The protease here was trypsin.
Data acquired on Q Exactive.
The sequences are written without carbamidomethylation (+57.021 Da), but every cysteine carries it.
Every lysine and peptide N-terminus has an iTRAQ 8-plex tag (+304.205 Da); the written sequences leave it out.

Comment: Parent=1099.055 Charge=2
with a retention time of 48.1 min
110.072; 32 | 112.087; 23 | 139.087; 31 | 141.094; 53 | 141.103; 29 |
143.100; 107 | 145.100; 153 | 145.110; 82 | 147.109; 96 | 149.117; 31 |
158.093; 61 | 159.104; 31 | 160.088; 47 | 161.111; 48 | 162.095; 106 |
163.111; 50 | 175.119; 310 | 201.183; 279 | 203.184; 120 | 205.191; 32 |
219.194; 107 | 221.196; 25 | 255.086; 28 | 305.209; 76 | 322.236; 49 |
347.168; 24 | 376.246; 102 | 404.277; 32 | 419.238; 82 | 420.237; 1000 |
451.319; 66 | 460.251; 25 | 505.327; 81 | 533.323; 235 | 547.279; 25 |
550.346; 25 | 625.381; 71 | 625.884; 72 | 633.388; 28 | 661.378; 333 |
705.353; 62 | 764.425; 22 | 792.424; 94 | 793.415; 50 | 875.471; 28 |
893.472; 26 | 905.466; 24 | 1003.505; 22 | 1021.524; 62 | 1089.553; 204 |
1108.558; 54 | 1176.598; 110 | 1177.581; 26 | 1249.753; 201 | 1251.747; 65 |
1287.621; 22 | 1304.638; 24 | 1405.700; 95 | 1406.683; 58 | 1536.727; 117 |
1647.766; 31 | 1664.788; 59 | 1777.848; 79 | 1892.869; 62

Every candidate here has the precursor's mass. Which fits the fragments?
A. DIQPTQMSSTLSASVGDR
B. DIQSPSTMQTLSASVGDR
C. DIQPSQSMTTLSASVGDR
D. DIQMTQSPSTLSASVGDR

D, DIQMTQSPSTLSASVGDR.

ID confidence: confident, 99%
Annotation: imm(R-NH3) (112.09), y_1-NH3+ (158.09), y_1+ (175.12), y_3+ (347.17), b_1+ (420.24), a_2+ (505.33), b_2+ (533.32), a_3+ (633.39), b_3+ (661.38), a_4+ (764.43), b_4+ (792.42), b_5-H2O+ (875.47), b_5+ (893.47), y_9+ (905.47), b_6-H2O+ (1003.51), b_6+ (1021.52), y_11+ (1089.55), b_7+ (1108.56), y_12+ (1176.60), y_13-NH3+ (1287.62), y_13+ (1304.64), y_14+ (1405.70), y_15+ (1536.73), y_16-NH3+ (1647.77), y_16+ (1664.79), y_17+ (1777.85)